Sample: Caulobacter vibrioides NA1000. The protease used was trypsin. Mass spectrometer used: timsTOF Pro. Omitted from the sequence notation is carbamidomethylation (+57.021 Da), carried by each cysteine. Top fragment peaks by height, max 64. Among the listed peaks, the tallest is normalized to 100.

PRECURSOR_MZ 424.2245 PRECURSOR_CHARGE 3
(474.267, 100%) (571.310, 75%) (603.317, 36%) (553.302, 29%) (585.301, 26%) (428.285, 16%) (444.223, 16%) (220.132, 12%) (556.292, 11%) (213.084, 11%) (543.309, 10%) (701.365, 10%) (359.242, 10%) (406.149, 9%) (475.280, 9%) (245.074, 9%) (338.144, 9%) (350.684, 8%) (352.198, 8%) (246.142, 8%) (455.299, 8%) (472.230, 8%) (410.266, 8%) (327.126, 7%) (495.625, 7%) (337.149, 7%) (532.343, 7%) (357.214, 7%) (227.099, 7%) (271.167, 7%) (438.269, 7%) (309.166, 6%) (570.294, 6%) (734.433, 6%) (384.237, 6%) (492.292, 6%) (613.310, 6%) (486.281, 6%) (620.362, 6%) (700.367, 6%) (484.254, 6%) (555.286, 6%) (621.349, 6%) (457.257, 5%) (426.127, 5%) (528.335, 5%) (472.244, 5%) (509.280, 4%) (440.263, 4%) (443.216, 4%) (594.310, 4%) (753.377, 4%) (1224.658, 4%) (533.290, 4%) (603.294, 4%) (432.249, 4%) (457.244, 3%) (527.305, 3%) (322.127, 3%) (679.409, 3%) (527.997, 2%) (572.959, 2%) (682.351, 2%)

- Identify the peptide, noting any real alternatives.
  {"KLDVDPEDALR": 0.99}

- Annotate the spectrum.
  - 359.242: y3+
- 474.267: y4+
- 603.317: y5+
- 700.367: y6+
- 350.684: y6++
- 357.214: b3+
- 571.310: b5+
- 457.244: y4-NH3+
- 585.301: y5-H2O+
- 682.351: y6-H2O+
- 438.269: b4-H2O+
- 220.132: b4-NH3++
- 553.302: b5-H2O+
- 443.216: internal LDVD

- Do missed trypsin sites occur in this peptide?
  1 altogether: after K1.

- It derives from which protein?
  Nucleoside triphosphate pyrophosphohydrolase (CCNA_01821, A0A0H3C8A3), residues 219 to 229.